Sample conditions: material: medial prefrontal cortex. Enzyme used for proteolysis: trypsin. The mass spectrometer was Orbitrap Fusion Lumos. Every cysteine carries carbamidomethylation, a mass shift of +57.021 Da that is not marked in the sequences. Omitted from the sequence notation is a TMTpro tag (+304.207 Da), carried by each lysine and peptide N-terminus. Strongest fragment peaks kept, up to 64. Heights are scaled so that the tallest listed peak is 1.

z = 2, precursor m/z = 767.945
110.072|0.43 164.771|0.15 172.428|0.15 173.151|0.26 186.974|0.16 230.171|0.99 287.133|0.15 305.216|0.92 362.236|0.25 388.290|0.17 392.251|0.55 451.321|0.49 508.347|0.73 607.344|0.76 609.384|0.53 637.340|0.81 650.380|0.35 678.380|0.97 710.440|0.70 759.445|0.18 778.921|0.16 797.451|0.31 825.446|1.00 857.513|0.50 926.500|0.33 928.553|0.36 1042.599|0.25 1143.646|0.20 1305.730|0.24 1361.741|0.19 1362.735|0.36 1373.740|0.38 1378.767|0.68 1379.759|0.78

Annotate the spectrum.
whole tag	305.216
b1	392.251
y1	451.321
y2	508.347
b3	607.344
b4	678.380
y4	710.440
a5	797.451
b5	825.446
y5	857.513
b6	926.500
y6	928.553
y7	1042.599
y8	1143.646

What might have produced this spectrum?
* STNAFTTGK | 99%

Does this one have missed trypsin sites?
The peptide contains none.